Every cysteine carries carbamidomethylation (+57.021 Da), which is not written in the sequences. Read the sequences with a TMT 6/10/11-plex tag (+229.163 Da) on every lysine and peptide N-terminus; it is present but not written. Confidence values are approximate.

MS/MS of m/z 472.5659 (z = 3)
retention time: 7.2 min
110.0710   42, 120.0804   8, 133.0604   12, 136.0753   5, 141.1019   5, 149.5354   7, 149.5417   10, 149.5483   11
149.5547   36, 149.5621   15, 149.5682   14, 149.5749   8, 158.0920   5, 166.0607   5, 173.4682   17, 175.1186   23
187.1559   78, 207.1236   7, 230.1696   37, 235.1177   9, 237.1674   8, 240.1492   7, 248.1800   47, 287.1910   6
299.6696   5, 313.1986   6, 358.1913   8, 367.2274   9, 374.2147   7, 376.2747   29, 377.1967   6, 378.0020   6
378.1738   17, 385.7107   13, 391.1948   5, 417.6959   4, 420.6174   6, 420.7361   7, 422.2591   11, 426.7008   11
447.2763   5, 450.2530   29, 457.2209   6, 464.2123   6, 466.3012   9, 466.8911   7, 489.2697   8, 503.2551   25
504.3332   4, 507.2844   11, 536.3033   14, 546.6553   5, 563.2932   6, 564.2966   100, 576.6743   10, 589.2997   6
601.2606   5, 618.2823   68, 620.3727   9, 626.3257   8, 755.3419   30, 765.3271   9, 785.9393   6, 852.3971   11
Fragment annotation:
ion	m/z
y1 +R	175.1186
y3 +QA	374.2147
y4 +E	503.2551
y5 +D	618.2823
y6 +H	755.3419
y6(2+)	378.1738
y7 +P	852.3971
y7(2+)	426.7008
b1 +G	287.1910
b2 +Y	450.2530
b3 +N	564.2966
b6(2+) +PHD	457.2209
y1-NH3	158.0920
y5-NH3	601.2606
y7-H2O(2+)	417.6959
b5-NH3(2+)	391.1948
a2	422.2591
a3	536.3033
prec-NH3(3+)	466.8911
internal PH-CO	207.1236
internal PH	235.1177
immonium H	110.0710
immonium Y	136.0753
tag ion	230.1696
Best hit: GYNPHDEQAR
Confidence: firm
Chemical formula: C57[13C]4H91N18[15N]O20
Error: -2.4 ppm
Protein: Spindle pole body component (CTHT_0029590, G0S8E4)
Order taken from the database: Q8-A9

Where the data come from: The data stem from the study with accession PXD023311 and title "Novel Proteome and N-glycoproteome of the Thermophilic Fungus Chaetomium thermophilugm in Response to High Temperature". This one is from Thermochaetoides thermophila. Enzyme: trypsin. Peptides were fragmented with HCD and the spectra were recorded on Q Exactive Plus.